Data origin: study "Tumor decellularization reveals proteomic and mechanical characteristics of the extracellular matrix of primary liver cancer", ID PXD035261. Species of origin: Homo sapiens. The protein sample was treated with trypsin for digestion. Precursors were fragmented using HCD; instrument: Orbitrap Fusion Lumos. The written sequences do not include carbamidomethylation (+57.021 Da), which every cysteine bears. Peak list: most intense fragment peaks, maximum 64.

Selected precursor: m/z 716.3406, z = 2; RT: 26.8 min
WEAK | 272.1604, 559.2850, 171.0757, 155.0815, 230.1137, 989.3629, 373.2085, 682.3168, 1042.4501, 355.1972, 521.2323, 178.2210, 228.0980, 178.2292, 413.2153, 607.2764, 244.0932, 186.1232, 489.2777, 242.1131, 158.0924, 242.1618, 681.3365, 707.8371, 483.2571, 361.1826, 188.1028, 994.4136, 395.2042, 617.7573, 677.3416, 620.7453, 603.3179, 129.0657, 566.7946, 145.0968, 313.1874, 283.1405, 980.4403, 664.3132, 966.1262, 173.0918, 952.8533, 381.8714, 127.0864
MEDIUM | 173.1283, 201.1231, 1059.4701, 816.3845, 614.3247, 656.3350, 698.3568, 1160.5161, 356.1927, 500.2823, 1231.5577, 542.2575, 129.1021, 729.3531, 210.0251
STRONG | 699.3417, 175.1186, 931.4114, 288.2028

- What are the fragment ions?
  y1 (175.1186), y2 (288.2028), y4 (500.2823), y5 (614.3247), y6 (729.3531), y7 (816.3845), y8 (931.4114), y9 (1059.4701), y10 (1160.5161), y11 (1231.5577), b2 (201.1231), b3 (272.1604), b4 (373.2085), y1-NH3 (158.0924), y9-NH3 (1042.4501), y9-H2O^2 (521.2323), y11-H2O^2 (607.2764), y12-NH3^2 (664.3132), b4-H2O (355.1972), b5-H2O (483.2571), a2 (173.1283), AT-CO internal (145.0968), AT-H2O internal (155.0815), AT internal (173.0918), TQ internal (230.1137), QD internal (244.0932)

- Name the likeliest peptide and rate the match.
  SLATQDSDNPDLR 0.99